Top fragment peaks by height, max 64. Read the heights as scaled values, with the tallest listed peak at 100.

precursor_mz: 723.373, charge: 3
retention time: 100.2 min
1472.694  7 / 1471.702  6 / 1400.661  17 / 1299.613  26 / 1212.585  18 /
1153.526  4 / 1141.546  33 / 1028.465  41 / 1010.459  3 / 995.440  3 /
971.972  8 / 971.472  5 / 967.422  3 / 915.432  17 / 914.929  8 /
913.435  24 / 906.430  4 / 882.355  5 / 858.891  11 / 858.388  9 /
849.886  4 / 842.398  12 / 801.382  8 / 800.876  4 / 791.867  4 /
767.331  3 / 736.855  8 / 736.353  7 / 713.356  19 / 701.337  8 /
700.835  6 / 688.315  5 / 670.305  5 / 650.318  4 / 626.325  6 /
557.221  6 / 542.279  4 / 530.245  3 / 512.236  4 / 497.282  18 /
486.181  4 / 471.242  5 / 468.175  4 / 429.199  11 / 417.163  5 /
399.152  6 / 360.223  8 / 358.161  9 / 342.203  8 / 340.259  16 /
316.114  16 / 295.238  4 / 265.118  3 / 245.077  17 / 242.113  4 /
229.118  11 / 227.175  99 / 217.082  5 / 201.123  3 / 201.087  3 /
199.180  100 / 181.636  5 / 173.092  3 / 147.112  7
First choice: ILILDEATSALDAESEHNVK
Confidence in the match: 99%
Modifications: none
Chemical formula: C93H154N24O35
Intensity explained: 86%
Cleavages seen: 17 of 19
Neutral mass: 2167.097 Da
Peak labels:
- y1, 147.11
- int AT, 173.09
- a2, 199.18
- int EA, 201.09
- int LD-CO, 201.12
- int ES, 217.08
- b2, 227.18
- int LD, 229.12
- int DE, 245.08
- int DEA, 316.11
- b3, 340.26
- int ILD, 342.20
- int LDE, 358.16
- y3, 360.22
- int DEAT, 417.16
- int LDEA, 429.20
- int ILDE, 471.24
- y4, 497.28
- y5, 626.33
- y12++, 650.32
- y13++, 700.84
- y13++ isotope, 701.34
- y6, 713.36
- y14++, 736.35
- y14++ isotope, 736.86
- y15-H2O++, 791.87
- y15++, 800.88
- y7, 842.40
- y16++, 858.39
- y16++ isotope, 858.89
- y8, 913.44
- y17++, 914.93
- y18++, 971.47
- y18++ isotope, 971.97
- y9-H2O, 1010.46
- y9, 1028.47
- y10, 1141.55
- y11, 1212.59
- y12, 1299.61
- y13, 1400.66
- y14, 1471.70
- y14 isotope, 1472.69

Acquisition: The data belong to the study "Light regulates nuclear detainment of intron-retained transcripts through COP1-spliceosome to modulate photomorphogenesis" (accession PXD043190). Source organism: Arabidopsis thaliana. Conditions of this sample: genotype: DCS2 overexpression (YFP tag); treatment: immunoprecipitation bait DCS2 (YFP tag). Protein digestion was performed with trypsin. MS/MS on Orbitrap Fusion, fragmentation by HCD.